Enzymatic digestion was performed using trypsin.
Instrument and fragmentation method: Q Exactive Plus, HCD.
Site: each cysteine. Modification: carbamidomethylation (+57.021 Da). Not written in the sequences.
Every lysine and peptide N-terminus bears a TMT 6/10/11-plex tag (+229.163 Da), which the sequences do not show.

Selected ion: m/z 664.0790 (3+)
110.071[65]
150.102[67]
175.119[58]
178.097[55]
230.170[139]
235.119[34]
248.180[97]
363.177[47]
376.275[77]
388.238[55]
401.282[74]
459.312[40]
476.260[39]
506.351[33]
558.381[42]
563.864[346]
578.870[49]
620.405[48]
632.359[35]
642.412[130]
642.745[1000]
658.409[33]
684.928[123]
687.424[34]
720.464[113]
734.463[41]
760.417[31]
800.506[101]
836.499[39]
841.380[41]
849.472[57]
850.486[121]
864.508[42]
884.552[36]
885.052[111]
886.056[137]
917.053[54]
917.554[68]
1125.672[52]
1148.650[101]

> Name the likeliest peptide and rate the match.
TLKPLDIEVM[Oxidation]K (confident)

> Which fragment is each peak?
* 376.275 = y1+ +K
* 864.508 = y5+
* 401.282 = b3++ +TLK
* 506.351 = b5++ +PL
* 563.864 = b6++ +D
* 620.405 = b7++ +I
* 684.928 = b8++ +E
* 734.463 = b9++ +V
* 459.312 = y2-CH4SO+
* 558.381 = y3-CH4SO+
* 687.424 = y4-CH4SO+
* 800.506 = y5-CH4SO+
* 1125.672 = y8-CH4SO+
* 642.745 = precursor-CH4SO+++
* 658.409 = precursor-NH3+++
* 230.170 = cleaved tag

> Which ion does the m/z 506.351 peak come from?
Peak at m/z 506.351, assigned b5++: the first 5 residues (TLKPL), charge 2+.

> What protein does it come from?
Putative GTP binding protein (CTHT_0061230, G0SF92, Chaetomium thermophilum), residues 154 to 164.